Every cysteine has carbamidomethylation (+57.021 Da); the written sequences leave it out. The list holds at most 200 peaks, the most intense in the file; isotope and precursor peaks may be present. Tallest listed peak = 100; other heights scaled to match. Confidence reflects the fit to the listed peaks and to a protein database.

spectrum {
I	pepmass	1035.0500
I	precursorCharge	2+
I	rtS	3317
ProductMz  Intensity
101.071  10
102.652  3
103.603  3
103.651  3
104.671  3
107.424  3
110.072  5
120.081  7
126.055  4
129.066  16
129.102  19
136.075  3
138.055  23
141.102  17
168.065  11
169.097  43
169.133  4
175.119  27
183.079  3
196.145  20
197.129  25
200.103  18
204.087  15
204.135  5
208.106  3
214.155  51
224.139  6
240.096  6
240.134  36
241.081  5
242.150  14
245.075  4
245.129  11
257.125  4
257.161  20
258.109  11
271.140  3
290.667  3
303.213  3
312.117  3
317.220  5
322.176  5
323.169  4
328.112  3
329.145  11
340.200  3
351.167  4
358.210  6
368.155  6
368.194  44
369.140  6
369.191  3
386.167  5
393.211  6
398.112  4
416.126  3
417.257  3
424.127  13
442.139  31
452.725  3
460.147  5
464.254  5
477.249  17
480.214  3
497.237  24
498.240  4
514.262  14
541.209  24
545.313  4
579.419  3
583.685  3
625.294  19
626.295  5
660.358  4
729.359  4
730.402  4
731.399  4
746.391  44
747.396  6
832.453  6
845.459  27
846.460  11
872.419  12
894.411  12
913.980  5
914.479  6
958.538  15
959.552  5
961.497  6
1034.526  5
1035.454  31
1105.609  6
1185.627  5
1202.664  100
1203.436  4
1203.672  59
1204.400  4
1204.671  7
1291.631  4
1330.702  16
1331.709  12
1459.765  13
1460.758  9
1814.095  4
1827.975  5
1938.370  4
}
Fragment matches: 101.071 a1, 120.081 immonium F, 175.119 y1, 214.155 a2, 224.139 b2-H2O, 240.134 PAA internal, 242.150 b2, 271.140 AAQ internal, 303.213 y2, 322.176 b3-NH3, 329.145 AQE internal, 358.210 PFI internal, 368.155 QEQ-H2O internal, 368.194 PAAQ internal, 386.167 QEQ internal, 393.211 b4-NH3, 417.257 y3, 464.254 b5-NH3, 497.237 PAAQE internal, 498.240 PAAQE internal iso1, 545.313 y4, 625.294 PAAQEQ internal, 626.295 PAAQEQ internal iso1, 729.359 y6-NH3, 746.391 y6, 747.396 y6 iso1, 845.459 y7, 846.460 y7 iso1, 913.980 y16++, 914.479 y16++ iso1, 958.538 y8, 1105.609 y9, 1185.627 y10-NH3, 1202.664 y10, 1203.672 y10 iso1, 1204.671 y10 iso2, 1459.765 y12, 1460.758 y12 iso1
Top candidate: QIPAAQEQPFIVSNQNKR isolated at M+1, probability 0.90
Molecular formula: C90H146N28O28; Monoisotopic mass: 2067.0861 Da; Matched intensity: 51%; Protein: Integrin alpha-2 (ITGA2, P17301); Position in protein: 805-822; Protein's organism: Homo sapiens; Precursor neutral mass: 2068.085 Da (M+1 peak); Stretches of unproven order: Q1-I2, P3-Q6, E7-Q8, S13-N14

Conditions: The biological material was derived from Homo sapiens. Conditions of this sample: strain: HUVEC (primary human umbilical vein endothelial cells); material: endothelial cells; treatment: interleukin 1-beta; extract: cytoplasmic fraction; method: Q Exactive, data-dependent acquisition, label-free. Cleaved with trypsin. Fragmentation = HCD.